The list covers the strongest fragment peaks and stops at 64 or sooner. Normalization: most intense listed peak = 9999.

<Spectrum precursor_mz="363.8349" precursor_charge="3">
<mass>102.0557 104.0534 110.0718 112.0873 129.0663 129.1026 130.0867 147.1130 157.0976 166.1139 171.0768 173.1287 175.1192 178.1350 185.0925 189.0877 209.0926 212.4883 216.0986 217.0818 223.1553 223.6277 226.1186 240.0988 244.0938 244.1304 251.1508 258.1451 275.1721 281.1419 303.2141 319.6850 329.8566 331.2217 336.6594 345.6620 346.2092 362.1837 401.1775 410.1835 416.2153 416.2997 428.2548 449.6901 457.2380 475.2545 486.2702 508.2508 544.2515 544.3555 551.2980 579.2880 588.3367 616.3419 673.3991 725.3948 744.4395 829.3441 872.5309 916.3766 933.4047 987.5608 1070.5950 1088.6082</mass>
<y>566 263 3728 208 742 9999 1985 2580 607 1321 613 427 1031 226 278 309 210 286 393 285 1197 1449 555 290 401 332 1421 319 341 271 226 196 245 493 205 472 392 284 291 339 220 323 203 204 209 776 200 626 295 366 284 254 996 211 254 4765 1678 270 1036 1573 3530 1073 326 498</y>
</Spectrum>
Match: GVNEEDDRR
P(correct): 99%
Alternative assignments: none found
Mods: none
Theoretical neutral mass: 1088.4847 Da
Intensity explained: 40%
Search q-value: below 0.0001
From protein: Isochorismate synthase MenF (menF, P23973)
Residues: 297-305
Species: Bacillus subtilis
Precursor neutral mass: 1088.483 Da
Stretches of unproven order: G1-V2
Marked peaks: y(1) = 175.1192, y(2) = 331.2217, y(2)^2 = 166.1139, y(3)^2 = 223.6277, y(4)^2 = 281.1419, y(5)^2 = 345.6620, y(6)^2 = 410.1835, y(7) = 933.4047, b(2) = 157.0976, y(4)-NH3 = 544.2515, y(5)-H2O^2 = 336.6594, y(6)-H2O^2 = 401.1775, y(7)-NH3 = 916.3766, a(2) = 129.1026, immonium E = 102.0557, immonium R-NH3 = 112.0873

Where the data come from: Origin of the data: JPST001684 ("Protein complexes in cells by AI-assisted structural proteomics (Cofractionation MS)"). Sample source (organism): Bacillus subtilis subsp. subtilis str. 168. Recorded for this sample: strain: 168. Proteins were cut into peptides with trypsin. Source instrument: Q Exactive.